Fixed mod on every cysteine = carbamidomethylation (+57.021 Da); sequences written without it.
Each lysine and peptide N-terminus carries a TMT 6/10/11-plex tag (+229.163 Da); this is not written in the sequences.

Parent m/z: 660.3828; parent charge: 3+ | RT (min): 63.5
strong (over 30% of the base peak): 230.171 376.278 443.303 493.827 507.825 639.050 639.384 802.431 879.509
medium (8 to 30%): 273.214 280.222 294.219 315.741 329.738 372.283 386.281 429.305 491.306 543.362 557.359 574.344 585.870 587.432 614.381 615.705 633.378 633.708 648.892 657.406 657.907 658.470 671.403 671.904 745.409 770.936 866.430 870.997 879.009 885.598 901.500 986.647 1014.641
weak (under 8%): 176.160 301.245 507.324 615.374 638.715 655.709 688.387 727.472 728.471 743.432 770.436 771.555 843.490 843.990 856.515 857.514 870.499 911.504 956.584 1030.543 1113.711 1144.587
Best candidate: KALNEVGGNM(+15.99)DK, probability 99%
Modified residues: oxidation on M10
Molecular formula: C76[13C]12H150N19[15N]3O26S
Monoisotopic mass: 1978.1126 Da
Mass error: +7.1 ppm
Matched intensity: 57%
Cleavages seen: 11 of 11
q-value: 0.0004
Protein match: Elongation factor Ts (tsf, B8FRG4)
Residues: 25-36
Species: Desulfitobacterium hafniense
Order not shown by the fragments: none
Annotated peaks: 230.17 intact tag; 294.22 b1 2+; 329.74 b2 2+; 376.28 y1; 386.28 b3 2+; 443.30 b4 2+; 491.31 y2; 507.83 b5 2+; 557.36 b6 2+; 574.34 y3-CH4SO; 585.87 b7 2+; 587.43 b1; 614.38 b8 2+; 639.05 precursor-CH4SO 3+; 658.47 b2; 671.40 b9 2+; 671.90 b9 2+ isotope; 688.39 y4-CH4SO; 745.41 y5-CH4SO; 771.56 b3; 802.43 b11 2+; 866.43 y6; 885.60 b4; 901.50 y7-CH4SO; 986.65 a5; 1014.64 b5; 1030.54 y8-CH4SO; 1113.71 b6; 1144.59 y9-CH4SO

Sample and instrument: This one is from Desulfitobacterium hafniense DCB-2. Sample details: strain: DCB-2; material: cells; extract: OFF-Gel peptide fraction; fraction: 06. Protease for the digest: trypsin. How were the spectra acquired? On Orbitrap Fusion Lumos, using HCD.